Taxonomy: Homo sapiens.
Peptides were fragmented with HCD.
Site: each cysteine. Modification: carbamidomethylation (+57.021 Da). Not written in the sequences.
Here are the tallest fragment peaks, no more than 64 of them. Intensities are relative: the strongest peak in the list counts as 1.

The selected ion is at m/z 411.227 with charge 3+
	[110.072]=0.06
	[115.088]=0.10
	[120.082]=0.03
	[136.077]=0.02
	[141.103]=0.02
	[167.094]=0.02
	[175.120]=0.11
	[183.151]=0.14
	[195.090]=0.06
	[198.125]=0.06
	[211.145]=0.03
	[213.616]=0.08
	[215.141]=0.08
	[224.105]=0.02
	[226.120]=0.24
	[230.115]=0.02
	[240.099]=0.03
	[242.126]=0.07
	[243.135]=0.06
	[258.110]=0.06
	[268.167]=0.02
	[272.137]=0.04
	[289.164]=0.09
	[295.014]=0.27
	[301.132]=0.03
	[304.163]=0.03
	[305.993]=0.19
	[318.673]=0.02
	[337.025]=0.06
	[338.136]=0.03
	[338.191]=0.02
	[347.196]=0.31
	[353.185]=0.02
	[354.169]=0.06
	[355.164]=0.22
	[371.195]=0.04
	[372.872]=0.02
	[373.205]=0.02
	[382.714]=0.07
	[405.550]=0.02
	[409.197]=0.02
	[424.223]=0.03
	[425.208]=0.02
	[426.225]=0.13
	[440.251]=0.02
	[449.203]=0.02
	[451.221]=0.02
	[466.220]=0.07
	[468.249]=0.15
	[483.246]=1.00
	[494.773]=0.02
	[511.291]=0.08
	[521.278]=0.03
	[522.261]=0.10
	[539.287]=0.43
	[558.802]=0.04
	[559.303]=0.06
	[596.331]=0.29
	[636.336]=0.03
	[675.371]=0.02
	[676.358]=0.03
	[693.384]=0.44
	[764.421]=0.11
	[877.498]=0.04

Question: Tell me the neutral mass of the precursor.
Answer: 1230.659 Da, the result of (m/z minus 1.00728) times 3.

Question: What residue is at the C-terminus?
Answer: Arginine, written R.

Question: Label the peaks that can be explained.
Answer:
483.25: y4
693.38: y6
539.29: b5
347.20: y6++
596.33: y5
226.12: b2
355.16: b3
468.25: b4
183.15: int PI-CO
426.23: y3
175.12: y1
764.42: y7
522.26: b5-NH3
289.16: y2
511.29: a5
215.14: int EL-CO
213.62: y3++
466.22: y4-NH3
382.71: y7++
242.13: y4++
198.13: a2
110.07: imm(H)
559.30: y10-H2O++ isotope
243.14: int EL
258.11: int QE
195.09: int GH
558.80: y10-H2O++
371.20: int QEL
272.14: y2-NH3
636.34: b6
521.28: b5-H2O
211.15: int PI
676.36: y6-NH3
240.10: int QE-H2O
338.14: b3-NH3
440.25: a4
353.19: int QEL-H2O
230.12: int QE-CO
494.77: y9-H2O++
268.17: int PIG
167.09: int GH-CO
409.20: y3-NH3
451.22: b4-NH3
405.55: precursor-NH3+++

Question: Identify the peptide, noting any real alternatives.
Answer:
1) PQELAPIGHNR (confident, 99%)

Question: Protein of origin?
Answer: L-dopachrome tautomerase (DCT, P40126), residues 418 to 428.

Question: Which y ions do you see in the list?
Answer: y1, y2, y3, y4, y5, y6 and y7.

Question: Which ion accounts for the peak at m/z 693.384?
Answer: The signal at m/z 693.384 corresponds to y6, namely the last 6 residues (PIGHNR), charge 1+.

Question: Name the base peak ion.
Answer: You are looking at y4 at m/z 483.246, which corresponds to the last 4 residues (GHNR), charge 1+.